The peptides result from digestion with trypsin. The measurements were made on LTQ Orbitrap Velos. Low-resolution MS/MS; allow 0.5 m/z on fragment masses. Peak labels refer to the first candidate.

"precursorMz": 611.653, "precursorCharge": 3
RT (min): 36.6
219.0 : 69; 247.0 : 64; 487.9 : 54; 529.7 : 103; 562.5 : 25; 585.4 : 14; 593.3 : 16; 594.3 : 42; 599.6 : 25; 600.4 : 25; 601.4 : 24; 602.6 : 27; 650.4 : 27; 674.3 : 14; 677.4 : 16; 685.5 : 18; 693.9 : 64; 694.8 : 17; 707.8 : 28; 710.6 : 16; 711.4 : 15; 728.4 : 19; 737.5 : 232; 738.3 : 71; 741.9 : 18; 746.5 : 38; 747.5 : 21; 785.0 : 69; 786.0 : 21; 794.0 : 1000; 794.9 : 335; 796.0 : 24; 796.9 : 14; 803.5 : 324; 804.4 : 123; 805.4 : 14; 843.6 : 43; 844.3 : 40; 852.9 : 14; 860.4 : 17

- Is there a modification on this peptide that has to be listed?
  No, none to report.

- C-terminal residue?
  Lysine, K.

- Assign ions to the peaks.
  650.4 is y11++; 693.9 is y12++ +S; 737.5 is y13++ +S; 794.0 is y14++ +L; 529.7 is y14+++; 843.6 is y15++ +V; 247.0 is b2+ +FV; 785.0 is y14-H2O++; 219.0 is a2+

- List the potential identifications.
  FVLSSGKFYGDLEKDK
How sure: 0.99

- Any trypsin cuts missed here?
  Missed sites: 2, after K7 and K14.

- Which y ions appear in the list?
  y11, y12, y13, y14 and y15.